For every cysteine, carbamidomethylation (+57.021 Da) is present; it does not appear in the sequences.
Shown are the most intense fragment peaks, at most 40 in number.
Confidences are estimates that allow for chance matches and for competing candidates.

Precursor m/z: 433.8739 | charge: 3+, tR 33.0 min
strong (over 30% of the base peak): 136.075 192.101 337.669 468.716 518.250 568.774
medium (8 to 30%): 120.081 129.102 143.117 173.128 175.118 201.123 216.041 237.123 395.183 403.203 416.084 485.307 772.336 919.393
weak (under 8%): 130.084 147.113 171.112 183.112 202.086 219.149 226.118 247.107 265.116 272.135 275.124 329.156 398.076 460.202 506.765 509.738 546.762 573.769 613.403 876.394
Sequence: YTVFDRDNNR (prob. 99%)
Mods: none
Molecular formula: C55H82N18O19
Calculated mass: 1298.6004 Da
Mass error: -0.4 ppm
Explained intensity: 74%
Bond coverage: 7 of 9
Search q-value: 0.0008
Taxon: Homo sapiens
Precursor neutral mass: 1298.600 Da
Stretches of unproven order: R6-D7
What each peak is: 120.081: immonium F, 136.075: immonium Y, 173.128: int TV-CO, 175.118: y1, 183.112: int TV-H2O, 201.123: int TV, 237.123: a2, 247.107: b2-H2O, 265.116: b2, 272.135: y2-NH3, 329.156: y5-NH3^2, 337.669: y5^2, 395.183: y6^2, 403.203: y3, 460.202: y7-NH3^2, 468.716: y7^2, 509.738: y8-NH3^2, 518.250: y8^2, 568.774: y9^2, 772.336: y6-NH3, 919.393: y7-NH3

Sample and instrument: Sample origin: Homo sapiens. Cleavage enzyme: trypsin. Source instrument: Q Exactive Plus.